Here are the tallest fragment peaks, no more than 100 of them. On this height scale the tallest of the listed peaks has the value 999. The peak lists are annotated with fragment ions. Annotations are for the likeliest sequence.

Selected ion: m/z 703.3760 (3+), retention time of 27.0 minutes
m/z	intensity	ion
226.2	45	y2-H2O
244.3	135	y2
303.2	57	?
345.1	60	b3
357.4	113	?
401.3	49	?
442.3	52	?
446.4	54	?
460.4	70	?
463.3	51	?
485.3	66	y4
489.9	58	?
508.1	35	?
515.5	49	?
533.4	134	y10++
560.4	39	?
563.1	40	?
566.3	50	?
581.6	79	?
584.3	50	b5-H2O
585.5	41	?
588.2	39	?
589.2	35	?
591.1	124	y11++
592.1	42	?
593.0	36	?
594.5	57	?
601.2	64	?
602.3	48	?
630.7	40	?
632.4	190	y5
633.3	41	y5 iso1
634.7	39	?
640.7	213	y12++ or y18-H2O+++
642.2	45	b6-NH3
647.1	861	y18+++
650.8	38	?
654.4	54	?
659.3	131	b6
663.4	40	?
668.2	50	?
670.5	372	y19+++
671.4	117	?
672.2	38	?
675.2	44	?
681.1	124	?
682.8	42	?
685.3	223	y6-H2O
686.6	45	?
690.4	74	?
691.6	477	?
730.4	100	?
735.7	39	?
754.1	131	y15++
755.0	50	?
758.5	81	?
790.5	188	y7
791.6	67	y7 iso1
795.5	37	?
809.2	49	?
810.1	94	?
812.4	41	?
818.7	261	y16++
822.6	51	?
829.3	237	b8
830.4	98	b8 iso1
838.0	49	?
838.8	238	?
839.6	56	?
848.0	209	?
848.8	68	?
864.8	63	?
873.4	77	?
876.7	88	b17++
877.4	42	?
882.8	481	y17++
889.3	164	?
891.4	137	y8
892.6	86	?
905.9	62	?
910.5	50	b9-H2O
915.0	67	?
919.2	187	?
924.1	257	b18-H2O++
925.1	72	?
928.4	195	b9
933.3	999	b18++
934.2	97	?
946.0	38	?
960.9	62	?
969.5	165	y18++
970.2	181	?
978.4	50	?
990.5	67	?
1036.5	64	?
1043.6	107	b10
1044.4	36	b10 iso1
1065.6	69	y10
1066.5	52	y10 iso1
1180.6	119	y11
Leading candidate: VAC(pam)KEGAVVDSSTSAFKIPK (leaning, 70%); or anything else (doubtful, 30%)
Neutral mass: 2107.106 Da

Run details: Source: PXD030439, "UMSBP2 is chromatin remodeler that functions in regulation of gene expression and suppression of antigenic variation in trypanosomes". Taxonomy: Trypanosoma brucei. Recorded for this sample: material: cell lysate; treatment: affinity pull-down with TbUMSBP2 bait; extract: high-salt eluate, SDS-PAGE gel band, tryptic digest. Peptides were generated by digestion with trypsin. Measured on LTQ Orbitrap (CID). Low-resolution MS/MS; allow 0.5 m/z on fragment masses.